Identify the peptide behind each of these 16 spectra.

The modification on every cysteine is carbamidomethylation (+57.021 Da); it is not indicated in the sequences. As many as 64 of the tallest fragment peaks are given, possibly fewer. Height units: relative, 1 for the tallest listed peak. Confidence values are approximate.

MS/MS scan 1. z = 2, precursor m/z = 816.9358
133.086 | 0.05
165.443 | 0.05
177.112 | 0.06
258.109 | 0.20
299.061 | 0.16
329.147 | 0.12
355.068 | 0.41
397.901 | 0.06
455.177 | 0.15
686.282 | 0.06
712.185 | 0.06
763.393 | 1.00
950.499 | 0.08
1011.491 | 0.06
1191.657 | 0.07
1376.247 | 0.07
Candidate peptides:
#1 DAAALLQTLIMDTTR: 90%
Ion assignments: b3 at 258.109, b4 at 329.147, y8 at 950.499, y10 at 1191.657

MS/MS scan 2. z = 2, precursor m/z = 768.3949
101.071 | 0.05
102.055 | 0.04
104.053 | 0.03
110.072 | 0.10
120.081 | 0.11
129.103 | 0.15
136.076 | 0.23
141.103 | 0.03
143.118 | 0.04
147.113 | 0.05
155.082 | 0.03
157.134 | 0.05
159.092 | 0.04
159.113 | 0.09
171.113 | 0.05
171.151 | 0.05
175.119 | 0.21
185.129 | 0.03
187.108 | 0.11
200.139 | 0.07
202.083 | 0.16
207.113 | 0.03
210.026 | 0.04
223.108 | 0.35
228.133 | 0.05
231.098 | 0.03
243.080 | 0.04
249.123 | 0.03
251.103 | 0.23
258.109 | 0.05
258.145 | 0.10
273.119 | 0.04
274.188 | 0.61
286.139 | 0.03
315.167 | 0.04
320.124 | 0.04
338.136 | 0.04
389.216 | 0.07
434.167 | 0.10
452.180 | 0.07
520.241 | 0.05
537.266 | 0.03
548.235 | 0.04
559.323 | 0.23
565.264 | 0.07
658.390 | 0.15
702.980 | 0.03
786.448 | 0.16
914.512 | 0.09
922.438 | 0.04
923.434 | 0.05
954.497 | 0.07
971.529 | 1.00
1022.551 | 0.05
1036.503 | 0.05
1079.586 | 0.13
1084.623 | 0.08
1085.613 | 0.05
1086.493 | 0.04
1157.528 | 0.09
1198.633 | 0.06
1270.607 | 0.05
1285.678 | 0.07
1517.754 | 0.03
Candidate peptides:
#1 SYSNIGQQVGLDVR: 99%
Ion assignments: y9 at 971.529, y2 at 274.188, a2 at 223.108, Y immonium at 136.076, y5 at 559.323, b2 at 251.103, y1 at 175.119, int SN at 202.083, y7 at 786.448, y6 at 658.390, b4-H2O at 434.167, y8 at 914.512, y10 at 1084.623, y3 at 389.216, y9-NH3 at 954.497, y12 at 1285.678, b4 at 452.180, int NI-CO at 200.139, b5 at 565.264, int NI at 228.133, Q immonium at 101.071, int IG at 171.113, b3-H2O at 320.124, b5-NH3 at 548.235, int SNI at 315.167, int IG-CO at 143.118, b3 at 338.136, int GLD at 286.139, a5 at 537.266

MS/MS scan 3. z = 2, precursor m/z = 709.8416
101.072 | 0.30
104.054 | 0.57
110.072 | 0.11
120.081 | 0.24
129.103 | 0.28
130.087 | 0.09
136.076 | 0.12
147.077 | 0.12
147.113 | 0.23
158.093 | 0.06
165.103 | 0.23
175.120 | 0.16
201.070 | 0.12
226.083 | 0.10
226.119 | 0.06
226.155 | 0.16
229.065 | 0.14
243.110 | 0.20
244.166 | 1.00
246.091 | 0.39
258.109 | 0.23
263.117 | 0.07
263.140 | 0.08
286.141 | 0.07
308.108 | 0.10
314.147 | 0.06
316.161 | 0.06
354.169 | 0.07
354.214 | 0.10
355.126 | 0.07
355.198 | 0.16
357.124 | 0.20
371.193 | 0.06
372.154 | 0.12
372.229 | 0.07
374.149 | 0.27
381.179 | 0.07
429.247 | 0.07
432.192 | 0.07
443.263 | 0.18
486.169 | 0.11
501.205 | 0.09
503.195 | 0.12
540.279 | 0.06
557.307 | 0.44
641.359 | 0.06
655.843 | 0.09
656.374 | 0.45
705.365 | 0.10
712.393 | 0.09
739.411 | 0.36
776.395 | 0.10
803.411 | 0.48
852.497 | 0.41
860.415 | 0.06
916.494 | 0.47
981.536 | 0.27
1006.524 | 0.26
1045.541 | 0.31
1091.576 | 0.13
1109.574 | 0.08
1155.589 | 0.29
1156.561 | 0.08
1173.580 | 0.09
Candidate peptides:
#1 MNQELM(+15.99)VNAQPK: 99%
Ion assignments: y2 at 244.166, M immonium at 104.054, y7 at 803.411, y8 at 916.494, y6 at 656.374, y5 at 557.307, y8-CH4SO at 852.497, b2 at 246.091, y7-CH4SO at 739.411, y9 at 1045.541, Q immonium at 101.072, y10-H2O at 1155.589, y1-H2O at 129.103, b3 at 374.149, y9-CH4SO at 981.536, int QE at 258.109, y1 at 147.113, b3-NH3 at 357.124, int NQ at 243.110, y4 at 443.263, y2-H2O at 226.155, y3-NH3 at 355.198, b2-NH3 at 229.065, int NQE at 372.154, b4 at 503.195, b4-NH3 at 486.169, y3-H2O at 354.214, y1-NH3 at 130.087, y10-NH3 at 1156.561, y3 at 372.229, int M(+15.99)VNA at 432.192, int NAQ at 314.147, y5-NH3 at 540.279, int QEL at 371.193, int QP at 226.119

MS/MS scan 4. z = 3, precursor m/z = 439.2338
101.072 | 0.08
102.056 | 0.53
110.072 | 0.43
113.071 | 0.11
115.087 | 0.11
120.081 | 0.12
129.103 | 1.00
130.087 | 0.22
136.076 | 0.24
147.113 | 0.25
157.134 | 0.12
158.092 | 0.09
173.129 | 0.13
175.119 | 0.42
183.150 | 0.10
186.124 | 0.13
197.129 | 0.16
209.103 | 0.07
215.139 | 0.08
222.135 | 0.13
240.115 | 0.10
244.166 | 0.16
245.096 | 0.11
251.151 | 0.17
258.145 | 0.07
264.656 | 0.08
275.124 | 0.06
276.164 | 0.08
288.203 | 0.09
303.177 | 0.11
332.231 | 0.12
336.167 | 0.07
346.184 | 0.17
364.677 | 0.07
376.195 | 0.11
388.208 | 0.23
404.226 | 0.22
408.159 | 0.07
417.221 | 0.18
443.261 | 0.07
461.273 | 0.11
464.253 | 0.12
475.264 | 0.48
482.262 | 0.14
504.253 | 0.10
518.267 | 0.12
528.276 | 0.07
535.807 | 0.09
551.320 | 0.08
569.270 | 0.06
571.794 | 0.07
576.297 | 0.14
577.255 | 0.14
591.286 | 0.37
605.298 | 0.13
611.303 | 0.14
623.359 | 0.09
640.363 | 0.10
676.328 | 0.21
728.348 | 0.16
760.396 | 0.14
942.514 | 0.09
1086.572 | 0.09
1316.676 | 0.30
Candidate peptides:
#1 LHHPADGLATQR: 99%
Ion assignments: y4 at 475.264, H immonium at 110.072, y1 at 175.119, b3 at 388.208, y3 at 404.226, b2 at 251.151, b7 at 728.348, y7 at 760.396, y2 at 303.177, y1-NH3 at 158.092, Q immonium at 101.072, b6 2+ at 336.167, b7 2+ at 364.677

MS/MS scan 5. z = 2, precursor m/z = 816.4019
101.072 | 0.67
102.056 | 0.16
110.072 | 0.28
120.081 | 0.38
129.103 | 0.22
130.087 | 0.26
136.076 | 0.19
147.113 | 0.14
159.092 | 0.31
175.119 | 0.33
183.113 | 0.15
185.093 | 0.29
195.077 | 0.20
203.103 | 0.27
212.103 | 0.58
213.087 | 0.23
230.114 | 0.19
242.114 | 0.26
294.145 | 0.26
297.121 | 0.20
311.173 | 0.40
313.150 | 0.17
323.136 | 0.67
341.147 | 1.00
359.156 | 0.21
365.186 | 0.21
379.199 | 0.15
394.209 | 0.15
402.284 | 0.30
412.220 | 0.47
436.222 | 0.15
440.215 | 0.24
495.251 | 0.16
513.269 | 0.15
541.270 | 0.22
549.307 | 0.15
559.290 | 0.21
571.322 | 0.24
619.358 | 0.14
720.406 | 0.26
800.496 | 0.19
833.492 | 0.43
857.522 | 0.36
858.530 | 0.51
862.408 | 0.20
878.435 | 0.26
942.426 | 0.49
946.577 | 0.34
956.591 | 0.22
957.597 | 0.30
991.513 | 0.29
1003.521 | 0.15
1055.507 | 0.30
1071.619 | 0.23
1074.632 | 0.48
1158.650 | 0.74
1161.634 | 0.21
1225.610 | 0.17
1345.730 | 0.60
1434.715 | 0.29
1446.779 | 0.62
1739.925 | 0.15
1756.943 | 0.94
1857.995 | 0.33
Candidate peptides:
#1 TTGFGLIYDDLAAM(+15.99)K: 99%
Ion assignments: y8 at 942.426, F immonium at 120.081, y9 at 1055.507, b2-H2O at 185.093, y9-CH4SO at 991.513, b2 at 203.103, y2 at 294.145, b3-H2O at 242.114, y1-NH3 at 130.087, y1-H2O at 129.103, b6-H2O at 559.290, y3 at 365.186, Y immonium at 136.076, y11 at 1225.610, y5 at 549.307, y4 at 436.222, y1 at 147.113

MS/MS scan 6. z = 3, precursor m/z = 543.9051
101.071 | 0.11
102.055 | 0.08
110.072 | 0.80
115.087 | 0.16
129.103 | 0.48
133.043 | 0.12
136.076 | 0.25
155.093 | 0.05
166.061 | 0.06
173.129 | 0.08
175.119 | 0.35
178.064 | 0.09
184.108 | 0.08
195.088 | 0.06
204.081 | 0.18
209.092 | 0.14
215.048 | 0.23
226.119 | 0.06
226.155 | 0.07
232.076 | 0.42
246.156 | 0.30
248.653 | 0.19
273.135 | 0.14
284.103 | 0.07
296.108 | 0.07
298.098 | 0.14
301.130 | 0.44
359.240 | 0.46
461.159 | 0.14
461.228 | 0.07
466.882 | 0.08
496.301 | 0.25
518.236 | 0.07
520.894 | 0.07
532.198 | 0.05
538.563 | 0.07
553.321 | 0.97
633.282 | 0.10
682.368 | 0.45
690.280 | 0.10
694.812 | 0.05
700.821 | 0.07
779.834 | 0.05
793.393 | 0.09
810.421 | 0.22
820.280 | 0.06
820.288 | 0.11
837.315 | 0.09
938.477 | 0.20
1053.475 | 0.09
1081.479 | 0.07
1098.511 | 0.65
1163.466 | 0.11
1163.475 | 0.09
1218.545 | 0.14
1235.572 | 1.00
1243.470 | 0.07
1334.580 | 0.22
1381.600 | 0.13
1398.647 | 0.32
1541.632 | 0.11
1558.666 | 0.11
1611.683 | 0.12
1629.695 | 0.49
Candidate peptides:
#1 ACYHCQQEGHIAR: 99%
Ion assignments: y10 at 1235.572, y5 at 553.321, H immonium at 110.072, y9 at 1098.511, p at 1629.695, y3 at 359.240, y6 at 682.368, int YH at 301.130, b2 at 232.076, y1 at 175.119, y11 at 1398.647, y2 at 246.156, Y immonium at 136.076, y4 at 496.301, y7 at 810.421, y8 at 938.477, y4 2+ at 248.653, a2 at 204.081, y10-NH3 at 1218.545, int CYH at 461.159, int HC at 298.098, int YH-CO at 273.135, y11-NH3 at 1381.600, C(cam) immonium at 133.043, y12-NH3 at 1541.632, Q immonium at 101.071, b6 at 820.288, y12 at 1558.666, y7-NH3 at 793.393, E immonium at 102.055, y11 3+ at 466.882, y8-NH3 2+ at 461.228, y9-NH3 at 1081.479, int GH at 195.088, b4 at 532.198, y12 2+ at 779.834

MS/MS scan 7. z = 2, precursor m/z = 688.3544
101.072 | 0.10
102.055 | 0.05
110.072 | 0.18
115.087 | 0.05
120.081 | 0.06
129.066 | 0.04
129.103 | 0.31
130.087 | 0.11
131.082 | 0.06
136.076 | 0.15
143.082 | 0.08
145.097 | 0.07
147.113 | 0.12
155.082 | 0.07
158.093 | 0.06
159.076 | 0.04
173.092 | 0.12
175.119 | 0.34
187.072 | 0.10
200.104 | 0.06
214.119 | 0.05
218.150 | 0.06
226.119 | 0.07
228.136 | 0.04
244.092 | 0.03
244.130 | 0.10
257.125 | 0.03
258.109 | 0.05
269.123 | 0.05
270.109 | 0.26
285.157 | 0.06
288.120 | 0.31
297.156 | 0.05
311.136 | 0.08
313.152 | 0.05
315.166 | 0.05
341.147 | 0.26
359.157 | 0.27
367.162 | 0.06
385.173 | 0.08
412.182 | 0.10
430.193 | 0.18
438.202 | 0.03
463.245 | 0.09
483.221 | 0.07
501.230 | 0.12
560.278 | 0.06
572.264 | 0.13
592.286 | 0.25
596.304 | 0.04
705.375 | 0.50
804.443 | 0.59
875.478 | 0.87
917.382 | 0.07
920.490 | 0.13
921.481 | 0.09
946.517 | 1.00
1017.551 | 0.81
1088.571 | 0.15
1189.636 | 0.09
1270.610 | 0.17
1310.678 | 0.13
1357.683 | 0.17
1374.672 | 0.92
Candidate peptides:
#1 ADTAAAAVLECKR: 99%
Ion assignments: y8 at 946.517, y7 at 875.478, y9 at 1017.551, y6 at 804.443, y5 at 705.375, y1 at 175.119, b3 at 288.120, b4 at 359.157, b3-H2O at 270.109, b4-H2O at 341.147, y4 at 592.286, b5 at 430.193, b7 at 572.264, b6 at 501.230, int TA at 173.092, b5-H2O at 412.182, int TAA at 244.130, b2 at 187.072, y11 at 1189.636, y3 at 463.245, int AA at 143.082, int TAA-H2O at 226.119, int TA-H2O at 155.082, int TA-CO at 145.097, b6-H2O at 483.221, y1-NH3 at 158.093, int AAAA at 285.157, int AAA at 214.119, E immonium at 102.055, int AA-CO at 115.087, int TAAA at 315.166, a2 at 159.076

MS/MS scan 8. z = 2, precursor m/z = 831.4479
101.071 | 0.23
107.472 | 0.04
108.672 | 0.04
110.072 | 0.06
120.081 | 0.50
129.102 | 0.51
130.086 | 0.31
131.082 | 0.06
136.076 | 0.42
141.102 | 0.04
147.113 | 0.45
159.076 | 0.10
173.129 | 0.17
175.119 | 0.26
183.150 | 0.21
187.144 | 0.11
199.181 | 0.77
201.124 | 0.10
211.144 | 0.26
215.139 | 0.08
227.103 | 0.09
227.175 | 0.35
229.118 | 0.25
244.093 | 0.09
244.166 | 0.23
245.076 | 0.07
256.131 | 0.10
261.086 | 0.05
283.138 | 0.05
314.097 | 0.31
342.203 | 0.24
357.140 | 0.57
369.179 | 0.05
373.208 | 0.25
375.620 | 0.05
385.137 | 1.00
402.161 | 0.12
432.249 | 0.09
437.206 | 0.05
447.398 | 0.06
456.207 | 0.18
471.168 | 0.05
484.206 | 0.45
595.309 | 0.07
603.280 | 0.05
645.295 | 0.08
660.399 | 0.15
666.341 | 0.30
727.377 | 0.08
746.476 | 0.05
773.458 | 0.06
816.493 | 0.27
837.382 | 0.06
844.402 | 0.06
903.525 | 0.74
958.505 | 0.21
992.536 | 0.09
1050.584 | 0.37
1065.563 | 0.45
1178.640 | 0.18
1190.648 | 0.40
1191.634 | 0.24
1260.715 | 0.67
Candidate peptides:
#1 SAQDPLFSGVSTVVVR: 90%
Ion assignments: b4-NH3 at 385.137, y9 at 903.525, y12 at 1260.715, F immonium at 120.081, y10 at 1050.584, y8 at 816.493, y1 at 175.119, Q immonium at 101.071, y6 at 660.399, b4 at 402.161, b2 at 159.076, a2 at 131.082

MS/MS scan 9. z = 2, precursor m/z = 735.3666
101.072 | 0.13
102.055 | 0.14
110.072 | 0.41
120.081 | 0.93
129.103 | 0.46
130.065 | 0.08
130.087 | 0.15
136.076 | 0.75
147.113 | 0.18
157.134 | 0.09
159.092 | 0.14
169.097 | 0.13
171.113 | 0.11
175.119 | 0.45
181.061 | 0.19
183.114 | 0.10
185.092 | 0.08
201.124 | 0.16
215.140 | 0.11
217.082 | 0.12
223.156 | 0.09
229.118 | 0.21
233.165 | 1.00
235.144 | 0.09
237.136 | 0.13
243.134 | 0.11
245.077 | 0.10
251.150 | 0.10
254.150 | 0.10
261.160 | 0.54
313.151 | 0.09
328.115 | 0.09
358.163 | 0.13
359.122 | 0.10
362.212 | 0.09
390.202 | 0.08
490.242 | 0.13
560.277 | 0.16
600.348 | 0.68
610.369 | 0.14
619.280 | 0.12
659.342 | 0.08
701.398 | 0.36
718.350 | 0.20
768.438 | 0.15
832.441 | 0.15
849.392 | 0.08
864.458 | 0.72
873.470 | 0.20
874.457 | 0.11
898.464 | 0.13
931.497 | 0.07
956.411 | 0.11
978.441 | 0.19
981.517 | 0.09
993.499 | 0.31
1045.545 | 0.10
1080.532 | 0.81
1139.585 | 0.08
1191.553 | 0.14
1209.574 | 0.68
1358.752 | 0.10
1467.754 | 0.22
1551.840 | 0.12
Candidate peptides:
#1 FLESEYTPQSLR: 99%
Ion assignments: a2 at 233.165, F immonium at 120.081, y9 at 1080.532, Y immonium at 136.076, y7 at 864.458, y5 at 600.348, y10 at 1209.574, b2 at 261.160, y1 at 175.119, y6 at 701.398, y8 at 993.499, int SL at 201.124, E immonium at 102.055, Q immonium at 101.072, int ES at 217.082, int LE-CO at 215.140, int LE at 243.134, int SL-H2O at 183.114, a3 at 362.212, int PQS at 313.151, b3 at 390.202

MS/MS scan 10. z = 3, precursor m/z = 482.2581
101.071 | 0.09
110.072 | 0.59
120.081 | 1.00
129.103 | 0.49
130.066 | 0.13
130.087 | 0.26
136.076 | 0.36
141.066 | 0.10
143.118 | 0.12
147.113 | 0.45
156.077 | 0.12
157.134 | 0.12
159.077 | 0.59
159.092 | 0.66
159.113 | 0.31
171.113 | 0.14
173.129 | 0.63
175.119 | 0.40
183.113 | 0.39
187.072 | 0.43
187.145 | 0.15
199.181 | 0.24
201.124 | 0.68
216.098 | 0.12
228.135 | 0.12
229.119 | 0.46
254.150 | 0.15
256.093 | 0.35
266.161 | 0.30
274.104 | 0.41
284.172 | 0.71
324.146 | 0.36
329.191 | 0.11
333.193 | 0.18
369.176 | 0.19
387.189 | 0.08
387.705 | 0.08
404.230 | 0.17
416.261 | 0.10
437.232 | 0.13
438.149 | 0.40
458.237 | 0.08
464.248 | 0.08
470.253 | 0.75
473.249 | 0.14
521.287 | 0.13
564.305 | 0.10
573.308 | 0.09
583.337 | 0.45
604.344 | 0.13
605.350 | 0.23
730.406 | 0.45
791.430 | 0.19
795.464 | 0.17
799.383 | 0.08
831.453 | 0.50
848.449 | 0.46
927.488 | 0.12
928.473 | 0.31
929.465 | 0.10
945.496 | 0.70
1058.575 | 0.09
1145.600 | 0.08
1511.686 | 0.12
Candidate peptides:
#1 IDASLNTFIWHK: 99%
Ion assignments: F immonium at 120.081, y3 at 470.253, y2 at 284.172, y7 at 945.496, a2 at 201.124, W immonium at 159.092, int AS at 159.077, H immonium at 110.072, y6 at 831.453, y1-H2O at 129.103, b2 at 229.119, y5 at 730.406, y4 at 583.337, y1 at 147.113, int DA at 187.072, int DAS at 274.104, int WH at 324.146, int DAS-H2O at 256.093, y7-NH3 at 928.473, y2-H2O at 266.161, y1-NH3 at 130.087, b4-H2O at 369.176, y7 2+ at 473.249, y8-NH3 2+ at 521.287, int IWH at 437.232, int NT at 216.098, int LN at 228.135, y7-H2O at 927.488, y9-H2O 2+ at 564.305, int AS-H2O at 141.066, y8 at 1058.575, y9 2+ at 573.308, y7-H2O 2+ at 464.248, y9 at 1145.600, b4 at 387.189

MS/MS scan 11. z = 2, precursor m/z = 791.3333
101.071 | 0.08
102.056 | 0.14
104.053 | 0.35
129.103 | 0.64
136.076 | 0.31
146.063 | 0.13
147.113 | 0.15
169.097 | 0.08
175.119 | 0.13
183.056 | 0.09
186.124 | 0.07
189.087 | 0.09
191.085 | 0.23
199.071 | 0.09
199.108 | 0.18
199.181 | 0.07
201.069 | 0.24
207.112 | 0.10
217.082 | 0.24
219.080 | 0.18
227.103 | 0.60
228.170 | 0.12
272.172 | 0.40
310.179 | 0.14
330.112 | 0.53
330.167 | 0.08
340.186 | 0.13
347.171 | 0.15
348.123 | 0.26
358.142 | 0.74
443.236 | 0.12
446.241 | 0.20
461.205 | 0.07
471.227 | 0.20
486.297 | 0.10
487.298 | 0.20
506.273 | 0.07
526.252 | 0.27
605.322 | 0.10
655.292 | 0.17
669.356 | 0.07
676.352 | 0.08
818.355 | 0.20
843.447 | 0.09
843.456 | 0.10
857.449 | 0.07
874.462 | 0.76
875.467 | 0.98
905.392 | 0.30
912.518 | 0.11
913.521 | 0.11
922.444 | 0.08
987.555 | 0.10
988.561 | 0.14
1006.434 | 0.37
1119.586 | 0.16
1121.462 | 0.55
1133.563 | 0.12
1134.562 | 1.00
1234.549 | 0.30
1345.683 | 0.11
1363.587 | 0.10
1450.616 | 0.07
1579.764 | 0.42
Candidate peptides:
#1 MSELDTSYESEYK: 99%
Ion assignments: y1-H2O at 129.103, y9 at 1121.462, b3-H2O at 330.112, y8 at 1006.434, M immonium at 104.053, Y immonium at 136.076, y10 at 1234.549, y7 at 905.392, y4 at 526.252, b3 at 348.123, b2-H2O at 201.069, a2 at 191.085, y6 at 818.355, b2 at 219.080, y5 at 655.292, y1 at 147.113, E immonium at 102.056, y2 at 310.179, y11 at 1363.587, int SEL at 330.167, y12 at 1450.616, b4 at 461.205

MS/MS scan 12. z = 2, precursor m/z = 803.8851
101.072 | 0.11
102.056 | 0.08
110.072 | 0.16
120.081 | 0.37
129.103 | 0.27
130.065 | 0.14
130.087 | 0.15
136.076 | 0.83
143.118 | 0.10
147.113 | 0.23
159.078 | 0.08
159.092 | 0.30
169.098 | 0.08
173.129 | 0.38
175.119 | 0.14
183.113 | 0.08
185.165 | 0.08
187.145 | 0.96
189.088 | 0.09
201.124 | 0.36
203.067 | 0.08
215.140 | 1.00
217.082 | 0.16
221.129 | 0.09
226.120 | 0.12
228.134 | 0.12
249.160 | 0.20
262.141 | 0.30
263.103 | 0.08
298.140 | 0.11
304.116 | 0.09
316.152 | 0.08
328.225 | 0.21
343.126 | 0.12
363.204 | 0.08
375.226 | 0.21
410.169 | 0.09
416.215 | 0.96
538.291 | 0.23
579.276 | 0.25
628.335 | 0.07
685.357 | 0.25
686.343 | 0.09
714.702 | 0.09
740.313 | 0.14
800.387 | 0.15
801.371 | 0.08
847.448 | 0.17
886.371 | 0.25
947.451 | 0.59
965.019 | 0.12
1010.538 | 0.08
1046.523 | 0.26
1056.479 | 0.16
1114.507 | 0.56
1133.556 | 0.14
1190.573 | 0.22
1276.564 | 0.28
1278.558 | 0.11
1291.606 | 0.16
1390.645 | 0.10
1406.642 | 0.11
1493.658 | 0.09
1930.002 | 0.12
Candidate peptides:
#1 ISDTGSVFDFYIDK: 99%
Ion assignments: Y immonium at 136.076, y7 at 947.451, a2 at 173.129, F immonium at 120.081, b2 at 201.124, y2 at 262.141, y1-H2O at 129.103, y8 at 1046.523, y5 at 685.357, y4 at 538.291, y1 at 147.113, y10 at 1190.573, y3 at 375.226, y11 at 1291.606, y6 at 800.387, y1-NH3 at 130.087, y9 at 1133.556, y12 at 1406.642, b3-H2O at 298.140, int SDT at 304.116, b3 at 316.152, b2-H2O at 183.113

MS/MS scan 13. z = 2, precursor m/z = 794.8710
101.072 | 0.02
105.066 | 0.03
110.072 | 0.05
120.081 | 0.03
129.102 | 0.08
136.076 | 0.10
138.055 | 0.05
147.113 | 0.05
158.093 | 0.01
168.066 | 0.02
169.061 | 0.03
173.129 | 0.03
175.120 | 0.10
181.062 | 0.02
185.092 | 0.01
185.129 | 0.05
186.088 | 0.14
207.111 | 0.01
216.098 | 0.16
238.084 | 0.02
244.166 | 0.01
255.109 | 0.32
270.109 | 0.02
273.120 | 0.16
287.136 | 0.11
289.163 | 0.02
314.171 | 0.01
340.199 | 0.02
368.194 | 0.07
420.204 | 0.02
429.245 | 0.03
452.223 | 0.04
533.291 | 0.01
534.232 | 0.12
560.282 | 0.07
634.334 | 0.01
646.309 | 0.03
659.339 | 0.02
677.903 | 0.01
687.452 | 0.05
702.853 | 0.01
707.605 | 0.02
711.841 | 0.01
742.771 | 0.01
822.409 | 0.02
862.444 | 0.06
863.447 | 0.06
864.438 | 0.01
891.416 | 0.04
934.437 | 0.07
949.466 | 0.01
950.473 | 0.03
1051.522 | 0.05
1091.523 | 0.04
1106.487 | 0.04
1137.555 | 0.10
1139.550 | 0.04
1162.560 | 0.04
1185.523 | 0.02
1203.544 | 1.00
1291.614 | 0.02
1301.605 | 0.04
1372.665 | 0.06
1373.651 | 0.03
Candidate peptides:
#1 GQSIPGDGNETLMNR: 99%
Ion assignments: y11 at 1203.544, b3-H2O at 255.109, int QS at 216.098, b3 at 273.120, b2 at 186.088, y1 at 175.120, b4-H2O at 368.194, y8 at 934.437, y10 at 1106.487, b2-NH3 at 169.061, int PGD at 270.109, y2 at 289.163, Q immonium at 101.072, y11-H2O at 1185.523, y3 at 420.204, y5 at 634.334, a2 at 158.093, y4 at 533.291

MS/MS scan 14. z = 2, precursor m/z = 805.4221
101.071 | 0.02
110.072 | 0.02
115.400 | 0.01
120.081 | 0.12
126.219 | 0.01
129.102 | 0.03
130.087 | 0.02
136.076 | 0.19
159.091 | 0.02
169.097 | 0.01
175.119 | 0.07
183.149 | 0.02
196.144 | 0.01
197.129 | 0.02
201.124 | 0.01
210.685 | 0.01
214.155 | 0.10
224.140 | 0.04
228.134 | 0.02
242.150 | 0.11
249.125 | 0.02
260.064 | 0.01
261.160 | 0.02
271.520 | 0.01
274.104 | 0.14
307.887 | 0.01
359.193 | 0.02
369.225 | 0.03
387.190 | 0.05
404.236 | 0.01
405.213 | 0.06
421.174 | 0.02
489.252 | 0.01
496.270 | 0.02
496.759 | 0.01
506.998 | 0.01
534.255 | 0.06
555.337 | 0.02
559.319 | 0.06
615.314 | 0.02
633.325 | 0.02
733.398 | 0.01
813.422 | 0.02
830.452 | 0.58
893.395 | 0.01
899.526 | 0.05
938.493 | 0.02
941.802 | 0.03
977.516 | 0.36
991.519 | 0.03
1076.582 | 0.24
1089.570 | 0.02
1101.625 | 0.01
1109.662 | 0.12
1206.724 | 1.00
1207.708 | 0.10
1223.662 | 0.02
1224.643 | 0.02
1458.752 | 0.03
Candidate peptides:
#1 TGDLFVFPPGLYQR: 99%
Ion assignments: y7 at 830.452, y8 at 977.516, y9 at 1076.582, Y immonium at 136.076, b3 at 274.104, F immonium at 120.081, y1 at 175.119, b5 at 534.255, int LYQ at 405.213, b4 at 387.190, b6-H2O at 615.314, a4 at 359.193, b6 at 633.325, Q immonium at 101.071, y10 at 1223.662, int LF at 261.160, y7-NH3 at 813.422, y6 at 733.398

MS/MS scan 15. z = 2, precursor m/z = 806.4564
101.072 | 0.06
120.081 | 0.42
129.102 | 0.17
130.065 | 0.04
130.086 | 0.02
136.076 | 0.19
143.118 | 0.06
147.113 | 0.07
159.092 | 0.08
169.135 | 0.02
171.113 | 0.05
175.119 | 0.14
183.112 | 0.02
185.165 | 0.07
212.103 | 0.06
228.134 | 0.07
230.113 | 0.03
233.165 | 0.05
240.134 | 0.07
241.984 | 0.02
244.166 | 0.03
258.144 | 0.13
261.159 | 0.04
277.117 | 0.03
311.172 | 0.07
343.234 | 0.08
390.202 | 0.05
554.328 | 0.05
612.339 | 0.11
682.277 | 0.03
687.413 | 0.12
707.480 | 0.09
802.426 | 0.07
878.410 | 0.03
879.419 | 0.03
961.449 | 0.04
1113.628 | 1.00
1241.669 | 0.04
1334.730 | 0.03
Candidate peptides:
#1 LSGIQPTLDAALSAVR: 90%
Ion assignments: y11 at 1113.628, y1 at 175.119, b3 at 258.144, y7 at 687.413, y12-H2O 2+ at 612.339, b3-H2O at 240.134, Q immonium at 101.072, int GI-CO at 143.118, int GI at 171.113, y12 at 1241.669, b2-H2O at 183.112

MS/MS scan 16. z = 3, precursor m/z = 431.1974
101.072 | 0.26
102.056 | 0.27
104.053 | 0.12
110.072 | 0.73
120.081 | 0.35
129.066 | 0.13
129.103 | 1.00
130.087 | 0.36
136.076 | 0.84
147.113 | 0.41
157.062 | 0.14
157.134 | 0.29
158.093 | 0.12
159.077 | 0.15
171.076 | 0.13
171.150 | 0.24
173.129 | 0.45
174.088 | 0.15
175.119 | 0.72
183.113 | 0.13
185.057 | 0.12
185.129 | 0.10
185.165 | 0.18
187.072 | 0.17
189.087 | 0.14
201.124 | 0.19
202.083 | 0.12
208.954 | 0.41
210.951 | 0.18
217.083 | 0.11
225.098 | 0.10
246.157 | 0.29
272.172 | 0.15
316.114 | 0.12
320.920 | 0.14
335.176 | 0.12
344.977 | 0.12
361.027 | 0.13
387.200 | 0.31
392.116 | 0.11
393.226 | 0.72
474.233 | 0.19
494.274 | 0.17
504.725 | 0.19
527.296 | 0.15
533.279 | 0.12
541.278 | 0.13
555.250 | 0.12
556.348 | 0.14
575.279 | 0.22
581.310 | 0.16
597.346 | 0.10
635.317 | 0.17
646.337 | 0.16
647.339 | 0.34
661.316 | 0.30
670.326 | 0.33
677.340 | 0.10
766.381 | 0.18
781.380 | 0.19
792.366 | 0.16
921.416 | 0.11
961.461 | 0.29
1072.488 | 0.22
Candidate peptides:
#1 NSEYQHTPGMK: 99%
Ion assignments: y1-H2O at 129.103, Y immonium at 136.076, H immonium at 110.072, y1 at 147.113, y1-NH3 at 130.087, y8 at 961.461, E immonium at 102.056, Q immonium at 101.072, y9-H2O at 1072.488, a2 at 174.088, y5 at 533.279, b2-NH3 at 185.057, b2 at 202.083, y3 at 335.176, M immonium at 104.053

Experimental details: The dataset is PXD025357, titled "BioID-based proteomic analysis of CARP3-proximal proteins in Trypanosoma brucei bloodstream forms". Organism: Trypanosoma brucei. Cleaved with trypsin. Measurements were performed with Q Exactive as the instrument. Fragment peaks have been charge-reduced to 1+ wherever their charge could be determined.